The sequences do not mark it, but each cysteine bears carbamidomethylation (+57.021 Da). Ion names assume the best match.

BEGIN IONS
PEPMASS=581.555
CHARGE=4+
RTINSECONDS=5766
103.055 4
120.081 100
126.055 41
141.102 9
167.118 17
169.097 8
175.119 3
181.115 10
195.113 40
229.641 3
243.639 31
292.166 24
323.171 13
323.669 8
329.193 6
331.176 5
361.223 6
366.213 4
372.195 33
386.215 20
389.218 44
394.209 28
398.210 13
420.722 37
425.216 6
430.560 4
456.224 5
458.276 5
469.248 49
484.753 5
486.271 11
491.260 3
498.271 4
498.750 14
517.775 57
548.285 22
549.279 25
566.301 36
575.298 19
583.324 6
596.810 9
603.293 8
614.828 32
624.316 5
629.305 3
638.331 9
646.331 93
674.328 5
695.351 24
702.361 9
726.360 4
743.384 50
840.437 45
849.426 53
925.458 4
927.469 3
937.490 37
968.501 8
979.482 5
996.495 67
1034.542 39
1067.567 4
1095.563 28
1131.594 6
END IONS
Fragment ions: y1 = 175.119, y3 = 329.193, y4 = 386.215, y5 = 549.279, y6 = 646.331, y6++ = 323.669, y7 = 743.384, y7++ = 372.195, y8 = 840.437, y8++ = 420.722, y9 = 937.490, y9++ = 469.248, y10 = 1034.542, y10++ = 517.775, y11 = 1131.594, y11++ = 566.301, y12++ = 614.828, b2 = 169.097, b4 = 394.209, b5 = 491.260, b6 = 638.331, b7 = 695.351, b9 = 849.426, b10 = 996.495, b11 = 1095.563, y6-NH3 = 629.305, y7-NH3 = 726.360, a2 = 141.102, a4 = 366.213, a10 = 968.501, a11 = 1067.567, internal PP-CO = 167.118, internal PP = 195.113, internal PPP = 292.166, internal PPQ = 323.171, internal PPPP = 389.218, internal PFGPG = 456.224, internal PPPPP = 486.271, internal PGFVP = 498.271, internal PPPPPP = 583.324, internal PFGPGF = 603.293, internal PPQPFG = 624.316, Imm-F = 120.081
Proposed sequence: APPQPFGPGFVPPPPPPPYGPGR
Confidence: fairly confident
Competing matches: PAPQPFGPGFVPPPPPPPYGPGR, doubtful
Modified residues: none
Chemical formula: C114H159N27O26
Protein: Submaxillary gland androgen-regulated protein 3B (SMR3B, P02814)

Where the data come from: organism=Homo sapiens. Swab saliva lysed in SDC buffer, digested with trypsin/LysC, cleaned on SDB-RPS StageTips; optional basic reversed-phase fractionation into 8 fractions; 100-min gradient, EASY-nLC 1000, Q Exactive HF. Experimental condition: material: saliva; clinical group: healthy; fraction: 2. These are HCD spectra.